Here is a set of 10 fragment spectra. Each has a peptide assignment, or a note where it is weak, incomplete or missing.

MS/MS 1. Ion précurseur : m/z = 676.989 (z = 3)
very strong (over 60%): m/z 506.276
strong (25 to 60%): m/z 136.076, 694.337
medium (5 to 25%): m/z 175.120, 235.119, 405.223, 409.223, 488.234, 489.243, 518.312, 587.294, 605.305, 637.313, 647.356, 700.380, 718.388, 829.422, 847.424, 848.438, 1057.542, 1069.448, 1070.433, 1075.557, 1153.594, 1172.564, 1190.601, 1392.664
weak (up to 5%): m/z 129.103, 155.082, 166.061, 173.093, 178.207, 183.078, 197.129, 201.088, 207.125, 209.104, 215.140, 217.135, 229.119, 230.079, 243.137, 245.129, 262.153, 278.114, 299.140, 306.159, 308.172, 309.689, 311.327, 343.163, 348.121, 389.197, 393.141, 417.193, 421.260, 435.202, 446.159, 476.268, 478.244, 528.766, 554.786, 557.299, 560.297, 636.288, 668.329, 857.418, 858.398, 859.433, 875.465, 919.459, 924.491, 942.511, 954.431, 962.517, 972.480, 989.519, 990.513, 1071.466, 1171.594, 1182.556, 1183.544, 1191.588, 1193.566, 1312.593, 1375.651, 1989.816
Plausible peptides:
1. EAPHAVIELDN[Ammonia-loss]YGMPFSR [0.75]
What each peak is: Y immonium (136.076), a2 (173.093), y1 (175.120), b2-H2O (183.078), b2 (201.088), internal PH-CO (207.125), internal HA (209.104), internal IE-CO (215.140), internal LD (229.119), internal PH (235.119), internal IE (243.137), y2-NH3 (245.129), y2 (262.153), internal APH (306.159), internal HAV (308.172), internal PHAV (405.223), y3 (409.223), b4-H2O (417.193), internal HAVI (421.260), b4 (435.202), b5-H2O (488.234), y4-NH3 (489.243), y4 (506.276), internal PHAVI (518.312), b6-H2O (587.294), b6 (605.305), y5 (637.313), internal PHAVIE (647.356), b12^2+ (668.329), y6 (694.337), b7-H2O (700.380), b7 (718.388), b8-H2O (829.422), b8 (847.424), y15-H2O^2+ (857.418), b9-H2O (942.511), y8 (954.431), b10-H2O (1057.542), y9 (1069.448), b10 (1075.557), b11 (1172.564), b13 (1392.664)

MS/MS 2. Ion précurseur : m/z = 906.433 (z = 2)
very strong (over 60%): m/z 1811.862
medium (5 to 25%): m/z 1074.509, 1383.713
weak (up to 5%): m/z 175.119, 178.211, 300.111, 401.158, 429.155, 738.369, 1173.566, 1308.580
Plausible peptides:
1. C[Pyro-carbamidomethyl]REPIVPESGAEETVR [0.40]
What each peak is: y1 (175.119), b2 (300.111), a3 (401.158), b3 (429.155), b6 (738.369), y10 (1074.509), y11 (1173.566), b12 (1308.580), y13 (1383.713), p (1811.862)

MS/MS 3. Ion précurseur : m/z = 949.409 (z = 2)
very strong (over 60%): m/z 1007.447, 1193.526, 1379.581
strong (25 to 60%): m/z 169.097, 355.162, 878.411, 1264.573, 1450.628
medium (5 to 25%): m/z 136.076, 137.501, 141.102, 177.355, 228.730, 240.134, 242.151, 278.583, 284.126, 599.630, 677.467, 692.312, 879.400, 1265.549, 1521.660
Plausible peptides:
1. YDPAADAWESVEEMGAR via the M+1 peak [0.99]
Calculated mass: 1895.7996 Da | Intensity explained: 86% | Protein match: Kelch-like protein diablo (LOC113506599, A0A7E5WYA2)
What each peak is: Y immonium (136.076), internal PA-CO (141.102), internal PA (169.097), internal PAA (240.134), internal DPA (284.126), internal DPAA (355.162), y6 (692.312), y8 (878.411), y9 (1007.447), y10 (1193.526), y11 (1264.573), y12 (1379.581), y13 (1450.628), y14 (1521.660)

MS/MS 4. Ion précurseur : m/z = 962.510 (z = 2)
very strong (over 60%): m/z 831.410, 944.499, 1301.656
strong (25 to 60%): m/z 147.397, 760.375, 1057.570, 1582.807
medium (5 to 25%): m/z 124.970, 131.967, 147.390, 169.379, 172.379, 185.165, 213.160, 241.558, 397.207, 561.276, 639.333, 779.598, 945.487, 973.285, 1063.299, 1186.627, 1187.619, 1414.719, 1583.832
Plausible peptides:
1. VLEPALN[Deamidated]ELLAAQGQGSGR [0.98]
Calculated mass: 1923.0062 Da | Intensity explained: 74% | Protein match: La-related protein 1-like (LOC113508673, A0A7E5X2W4)
What each peak is: a2 (185.165), b2 (213.160), internal PALN[Deamidated] (397.207), y6 (561.276), internal PALN[Deamidated]EL (639.333), y8 (760.375), y9 (831.410), y10 (944.499), y11 (1057.570), y12 (1186.627), y13 (1301.656), y14 (1414.719), y16 (1582.807)

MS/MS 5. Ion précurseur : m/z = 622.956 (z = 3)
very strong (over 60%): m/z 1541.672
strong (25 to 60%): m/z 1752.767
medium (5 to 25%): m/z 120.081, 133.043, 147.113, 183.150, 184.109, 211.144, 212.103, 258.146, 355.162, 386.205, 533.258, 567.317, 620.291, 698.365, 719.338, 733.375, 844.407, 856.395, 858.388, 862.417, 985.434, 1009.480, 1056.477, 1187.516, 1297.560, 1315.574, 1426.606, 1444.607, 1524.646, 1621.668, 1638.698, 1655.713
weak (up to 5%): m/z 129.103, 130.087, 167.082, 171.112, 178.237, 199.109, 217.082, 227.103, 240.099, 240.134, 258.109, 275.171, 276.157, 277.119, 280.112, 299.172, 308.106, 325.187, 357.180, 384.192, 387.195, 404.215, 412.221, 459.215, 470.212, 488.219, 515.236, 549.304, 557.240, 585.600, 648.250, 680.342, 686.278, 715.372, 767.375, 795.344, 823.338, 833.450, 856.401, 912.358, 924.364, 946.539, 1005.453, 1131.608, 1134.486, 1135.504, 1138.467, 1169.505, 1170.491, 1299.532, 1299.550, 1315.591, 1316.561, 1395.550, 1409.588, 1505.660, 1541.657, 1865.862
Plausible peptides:
1. LPNPEQMAEHWEQEK via the M+1 peak [0.99]
Calculated mass: 1864.8414 Da | Intensity explained: 61% | Protein match: Flavin-containing monooxygenase (LOC113494838, A0A7E5VLR0)
What each peak is: y1-H2O (129.103), y1-NH3 (130.087), y1 (147.113), a2 (183.150), internal PN-CO (184.109), internal PE-CO (199.109), b2 (211.144), internal PN (212.103), internal PE (227.103), internal EQ-H2O (240.099), internal EQ (258.109), y2-H2O (258.146), y2 (276.157), b3 (325.187), internal PEQ (355.162), y3-H2O (386.205), y3 (404.215), y4 (533.258), internal PEQMA (557.240), internal PEQMAE (686.278), y5 (719.338), y6 (856.395), y7 (985.434), y8 (1056.477), y9-H2O (1169.505), y9-NH3 (1170.491), y9 (1187.516), y10-H2O (1297.560), y10 (1315.574), b11-H2O (1315.591), y11-H2O (1426.606), y11 (1444.607), y12-NH3 (1524.646), y12 (1541.672), y13-NH3 (1638.698), y13 (1655.713), y14 (1752.767), p (1865.862)
Further peaks fit a co-eluting peptide: PLPTTGMC[Carbamidomethyl]FELSEEQK (3+), giving y2 (275.171), b6 (567.317), y5 (620.291), y6 (733.375), b8 (858.388), y7 (862.417), b9 (1005.453), y8 (1009.480)

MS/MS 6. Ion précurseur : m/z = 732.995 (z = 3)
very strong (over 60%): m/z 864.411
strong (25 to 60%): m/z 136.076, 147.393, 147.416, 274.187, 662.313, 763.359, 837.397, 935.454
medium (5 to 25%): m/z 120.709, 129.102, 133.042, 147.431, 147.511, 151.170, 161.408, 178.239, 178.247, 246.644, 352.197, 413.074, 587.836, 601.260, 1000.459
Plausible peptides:
1. LTHPMQEYC[Carbamidomethyl]TATTSGEDVR via the M+1 peak [0.90]
Calculated mass: 2194.9623 Da | Intensity explained: 71%
What each peak is: C(cam) immonium (133.042), Y immonium (136.076), y2 (274.187), b3 (352.197), y6 (662.313), y7 (763.359), b7 (837.397), y8 (864.411), y9 (935.454), b8 (1000.459)

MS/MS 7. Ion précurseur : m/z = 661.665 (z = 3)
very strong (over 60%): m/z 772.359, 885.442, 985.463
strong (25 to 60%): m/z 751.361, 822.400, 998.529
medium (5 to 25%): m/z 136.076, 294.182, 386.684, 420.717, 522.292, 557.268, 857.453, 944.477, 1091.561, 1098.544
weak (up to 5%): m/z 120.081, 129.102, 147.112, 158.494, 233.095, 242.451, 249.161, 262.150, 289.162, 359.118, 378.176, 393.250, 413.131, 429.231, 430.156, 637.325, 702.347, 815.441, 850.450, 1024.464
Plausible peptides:
1. TSRPN[Deamidated]TNILYANDEVFK [0.90]
Calculated mass: 1981.9745 Da | Intensity explained: 88% | Protein match: transketolase (LOC113499721, A0A7E5W6G7)
What each peak is: F immonium (120.081), y1-H2O (129.102), Y immonium (136.076), y1 (147.112), y2 (294.182), internal NDE (359.118), b7^2+ (386.684), y3 (393.250), internal ANDE (430.156), y4 (522.292), b5 (557.268), y5 (637.325), y6 (751.361), b7 (772.359), y7 (822.400), a8 (857.453), b8 (885.442), y8 (985.463), b9 (998.529), y9 (1098.544)

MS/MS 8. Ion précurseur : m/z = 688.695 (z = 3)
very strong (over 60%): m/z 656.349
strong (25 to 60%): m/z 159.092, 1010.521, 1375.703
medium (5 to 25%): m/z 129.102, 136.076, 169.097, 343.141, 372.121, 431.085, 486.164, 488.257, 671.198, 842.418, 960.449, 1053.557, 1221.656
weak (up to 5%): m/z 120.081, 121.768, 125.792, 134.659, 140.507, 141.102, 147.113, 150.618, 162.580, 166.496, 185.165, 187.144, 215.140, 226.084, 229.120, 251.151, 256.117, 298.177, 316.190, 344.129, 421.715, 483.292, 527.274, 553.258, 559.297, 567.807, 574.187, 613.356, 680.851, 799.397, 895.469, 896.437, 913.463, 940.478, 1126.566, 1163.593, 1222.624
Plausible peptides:
1. TGKPVPEGSSLPAWPAAGANR via the M+1 peak [0.90]
Calculated mass: 2062.0596 Da | Intensity explained: 54% | Protein match: Esterase E4-like (LOC113492816, A0A7E5VDB9)
What each peak is: internal PA-CO (141.102), W immonium (159.092), internal PA (169.097), internal SLP (298.177), y8^2+ (421.715), b5 (483.292), y5 (488.257), b11^2+ (527.274), y6 (559.297), y7 (656.349), y8 (842.418), y9-NH3 (896.437), y9 (913.463), b10 (940.478), y10 (1010.521), b11 (1053.557), b13 (1221.656)

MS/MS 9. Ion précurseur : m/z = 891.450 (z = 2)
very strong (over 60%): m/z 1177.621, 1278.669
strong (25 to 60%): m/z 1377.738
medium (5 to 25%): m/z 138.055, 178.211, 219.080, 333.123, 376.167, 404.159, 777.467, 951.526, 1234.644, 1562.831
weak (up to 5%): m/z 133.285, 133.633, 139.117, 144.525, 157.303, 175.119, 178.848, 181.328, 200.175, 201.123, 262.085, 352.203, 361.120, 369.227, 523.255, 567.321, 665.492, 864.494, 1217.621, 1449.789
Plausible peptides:
1. AM[Oxidation]NAVTPESSPLPTPPR via the M+1 peak [0.99]
Calculated mass: 1779.8825 Da | Intensity explained: 85%
What each peak is: y1 (175.119), internal VT (201.123), b2 (219.080), internal M[Oxidation]N (262.085), b3 (333.123), y3 (369.227), a4 (376.167), b4 (404.159), y5 (567.321), y7 (777.467), y8 (864.494), y9 (951.526), y11 (1177.621), y12 (1278.669), y13 (1377.738), y15 (1562.831)

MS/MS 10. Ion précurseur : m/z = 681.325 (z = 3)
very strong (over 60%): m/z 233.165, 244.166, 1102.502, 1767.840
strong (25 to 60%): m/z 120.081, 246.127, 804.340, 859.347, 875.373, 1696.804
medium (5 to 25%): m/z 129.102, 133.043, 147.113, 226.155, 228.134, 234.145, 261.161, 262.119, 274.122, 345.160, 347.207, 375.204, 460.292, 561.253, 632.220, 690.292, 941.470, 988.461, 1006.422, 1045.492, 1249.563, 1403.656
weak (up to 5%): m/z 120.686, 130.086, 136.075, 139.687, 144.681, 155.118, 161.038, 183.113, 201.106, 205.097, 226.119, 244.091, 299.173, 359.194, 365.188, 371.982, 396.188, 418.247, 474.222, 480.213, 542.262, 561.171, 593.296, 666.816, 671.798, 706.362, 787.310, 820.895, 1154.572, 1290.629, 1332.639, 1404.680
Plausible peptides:
1. C[Carbamidomethyl]LAGPMAADRYELLDMSK via the M+1 peak [0.99]
Calculated mass: 2039.9479 Da | Intensity explained: 28%
What each peak is: y1-H2O (129.102), y1-NH3 (130.086), a1 (133.043), Y immonium (136.075), y1 (147.113), internal AGP (226.119), y2 (234.145), a2 (246.127), b2 (274.122), b3 (345.160), y3 (365.188), y4 (480.213), y5 (593.296), y15 (1696.804), y16 (1767.840)

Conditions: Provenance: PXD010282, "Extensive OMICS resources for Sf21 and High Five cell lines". Species in the dataset: Spodoptera frugiperda and Trichoplusia ni. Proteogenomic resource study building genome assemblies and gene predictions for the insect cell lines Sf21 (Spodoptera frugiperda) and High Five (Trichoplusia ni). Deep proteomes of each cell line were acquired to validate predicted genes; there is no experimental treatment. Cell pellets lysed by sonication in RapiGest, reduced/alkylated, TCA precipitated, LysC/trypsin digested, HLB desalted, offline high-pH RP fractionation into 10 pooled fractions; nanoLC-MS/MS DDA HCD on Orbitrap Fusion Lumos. Proteins were subjected to digestion with trypsin. Fragment peaks have been charge-reduced to 1+ wherever their charge could be determined.